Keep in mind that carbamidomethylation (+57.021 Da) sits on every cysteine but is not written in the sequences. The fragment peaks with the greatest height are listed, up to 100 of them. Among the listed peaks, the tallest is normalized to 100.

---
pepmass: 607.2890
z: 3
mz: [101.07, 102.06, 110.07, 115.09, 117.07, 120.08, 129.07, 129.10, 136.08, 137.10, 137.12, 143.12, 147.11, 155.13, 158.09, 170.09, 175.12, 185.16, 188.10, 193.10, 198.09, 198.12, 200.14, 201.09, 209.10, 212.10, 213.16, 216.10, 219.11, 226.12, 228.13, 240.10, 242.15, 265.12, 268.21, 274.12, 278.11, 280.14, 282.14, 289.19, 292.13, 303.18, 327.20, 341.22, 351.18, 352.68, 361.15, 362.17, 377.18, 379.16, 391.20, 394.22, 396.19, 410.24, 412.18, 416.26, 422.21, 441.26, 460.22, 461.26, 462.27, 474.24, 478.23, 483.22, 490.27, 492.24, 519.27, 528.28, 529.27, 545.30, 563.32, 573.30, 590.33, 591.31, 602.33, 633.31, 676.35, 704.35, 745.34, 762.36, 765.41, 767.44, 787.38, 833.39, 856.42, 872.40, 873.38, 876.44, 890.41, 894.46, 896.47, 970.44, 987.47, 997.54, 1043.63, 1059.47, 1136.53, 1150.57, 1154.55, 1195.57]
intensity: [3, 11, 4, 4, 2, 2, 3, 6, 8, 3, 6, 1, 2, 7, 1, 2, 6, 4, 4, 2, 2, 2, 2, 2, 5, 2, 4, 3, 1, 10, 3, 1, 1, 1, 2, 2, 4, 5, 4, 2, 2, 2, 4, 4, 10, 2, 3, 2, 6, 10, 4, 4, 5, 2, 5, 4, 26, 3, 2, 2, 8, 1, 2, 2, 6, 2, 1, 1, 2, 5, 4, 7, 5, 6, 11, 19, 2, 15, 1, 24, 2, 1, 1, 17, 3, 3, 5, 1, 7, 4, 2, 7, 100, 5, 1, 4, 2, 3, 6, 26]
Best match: AHAAAPGGAEPQCGELQR
Confidence: confident
Modified residues: only the fixed ones
Molecular formula: C74H118N26O26S
Monoisotopic mass: 1818.8431 Da
Precursor error: +1.1 ppm
Share of listed intensity explained: 57%
Backbone bonds with an ion: 15 of 17
Source protein: Pre-mRNA-splicing factor SYF1 (RCJMB04_29p4, Q5ZI64)
Protein positions: 620-637
Protein's organism: Gallus gallus
What each peak is: 101.07: Q immonium; 102.06: E immonium; 110.07: H immonium; 129.07: int. GA; 158.09: y1-NH3; 175.12: y1; 198.12: int. PQ-CO; 201.09: int. AE; 209.10: b2; 212.10: int. PGG; 226.12: int. PQ; 242.15: int. LQ; 280.14: b3; 303.18: y2; 351.18: b4; 352.68: b9^2+; 394.22: a5; 412.18: int. PGGAE; 416.26: y3; 422.21: b5; 519.27: b6; 528.28: y4-NH3; 545.30: y4; 602.33: y5; 633.31: b8; 704.35: b9; 762.36: y6; 833.39: b10; 872.40: y7-H2O; 873.38: y7-NH3; 890.41: y7; 970.44: y8-NH3; 987.47: y8

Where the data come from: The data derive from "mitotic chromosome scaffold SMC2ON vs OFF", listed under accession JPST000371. Sample: Gallus gallus. Proteins were subjected to digestion with trypsin. The instrument was LTQ Orbitrap Velos.